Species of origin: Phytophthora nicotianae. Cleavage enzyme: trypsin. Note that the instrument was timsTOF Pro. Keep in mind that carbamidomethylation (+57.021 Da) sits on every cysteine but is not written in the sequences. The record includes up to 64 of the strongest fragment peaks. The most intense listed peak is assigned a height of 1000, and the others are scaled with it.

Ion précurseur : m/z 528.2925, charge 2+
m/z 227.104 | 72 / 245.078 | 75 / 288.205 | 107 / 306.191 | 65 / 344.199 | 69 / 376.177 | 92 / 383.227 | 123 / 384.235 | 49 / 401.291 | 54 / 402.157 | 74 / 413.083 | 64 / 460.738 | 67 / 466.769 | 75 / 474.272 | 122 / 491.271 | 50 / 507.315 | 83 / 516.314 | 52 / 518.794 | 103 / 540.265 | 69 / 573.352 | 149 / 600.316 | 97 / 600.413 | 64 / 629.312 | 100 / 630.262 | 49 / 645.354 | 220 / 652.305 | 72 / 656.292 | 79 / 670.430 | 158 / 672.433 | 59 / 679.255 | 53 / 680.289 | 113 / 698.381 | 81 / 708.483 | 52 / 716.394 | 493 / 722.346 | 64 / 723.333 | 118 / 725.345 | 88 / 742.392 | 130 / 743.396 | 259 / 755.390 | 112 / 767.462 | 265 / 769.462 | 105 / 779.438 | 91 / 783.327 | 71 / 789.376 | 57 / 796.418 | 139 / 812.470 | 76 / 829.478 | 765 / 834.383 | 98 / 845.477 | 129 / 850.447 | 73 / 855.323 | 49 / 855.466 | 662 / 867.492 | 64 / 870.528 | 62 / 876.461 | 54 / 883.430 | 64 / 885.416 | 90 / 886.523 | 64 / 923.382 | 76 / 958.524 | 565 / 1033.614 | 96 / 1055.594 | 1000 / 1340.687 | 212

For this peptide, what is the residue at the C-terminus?
The residue is arginine (R).

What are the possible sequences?
PELAEDILR, almost certain

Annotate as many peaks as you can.
288.205,y2
401.291,y3
516.314,y4
645.354,y5
716.394,y6
829.478,y7
958.524,y8
227.104,b2
540.265,b5
698.381,y6-H2O

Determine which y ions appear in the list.
y2, y3, y4, y5, y6, y7 and y8.

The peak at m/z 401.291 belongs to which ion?
The peak at m/z 401.291 is assigned to y3, which represents the last 3 residues (ILR), charge 1+.

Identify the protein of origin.
Clathrin heavy chain (L915_08423, W2GVQ7), residues 1562 to 1570; number of other genes with the same peptide: 1.